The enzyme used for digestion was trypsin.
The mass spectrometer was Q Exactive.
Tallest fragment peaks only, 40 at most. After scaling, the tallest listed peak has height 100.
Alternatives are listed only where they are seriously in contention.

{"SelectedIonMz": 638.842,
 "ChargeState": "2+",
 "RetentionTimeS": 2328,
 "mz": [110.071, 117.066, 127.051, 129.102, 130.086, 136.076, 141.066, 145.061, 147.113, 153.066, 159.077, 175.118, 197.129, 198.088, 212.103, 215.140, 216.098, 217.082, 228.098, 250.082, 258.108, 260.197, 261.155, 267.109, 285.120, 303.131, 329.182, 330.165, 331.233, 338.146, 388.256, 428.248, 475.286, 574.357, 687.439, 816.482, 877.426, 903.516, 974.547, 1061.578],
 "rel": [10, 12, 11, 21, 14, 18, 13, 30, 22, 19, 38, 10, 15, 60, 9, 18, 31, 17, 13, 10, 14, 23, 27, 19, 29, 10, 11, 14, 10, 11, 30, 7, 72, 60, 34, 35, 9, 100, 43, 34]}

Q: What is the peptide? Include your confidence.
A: GSASASEIVSGALK (prob. 0.99)

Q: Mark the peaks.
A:
y9	903.52
y5	475.29
b3-H2O	198.09
y6	574.36
y10	974.55
int SA	159.08
y8	816.48
y11	1061.58
y7	687.44
b3	216.10
y4	388.26
b2	145.06
b4-H2O	285.12
y2	260.20
y1	147.11
y1-H2O	129.10
int SE	217.08
y1-NH3	130.09
int SEI	330.17
int SA-H2O	141.07
a2	117.07
b2-H2O	127.05
int SGAL	329.18
b4	303.13
y3	331.23